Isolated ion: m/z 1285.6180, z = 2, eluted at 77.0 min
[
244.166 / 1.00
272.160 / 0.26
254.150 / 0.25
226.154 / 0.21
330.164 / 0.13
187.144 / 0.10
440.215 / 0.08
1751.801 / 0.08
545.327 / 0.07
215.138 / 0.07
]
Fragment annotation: 244.166 y2, 545.327 y5, 1751.801 y17, 272.160 b3, 226.154 y2-H2O, 254.150 b3-H2O, 187.144 internal IT-CO, 215.138 internal IT, 330.164 internal TID
Possible peptides:
1. GITIDATFGDSGDADNKAFETTVPK 60%
Observed mass: 2569.221 Da

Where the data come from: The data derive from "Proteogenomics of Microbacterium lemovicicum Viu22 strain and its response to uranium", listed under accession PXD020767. The sample material stems from Microbacterium sp. LEw-1055. Sample details: strain: Viu22. Cleavage enzyme: trypsin. The peptides were measured on Q Exactive HF.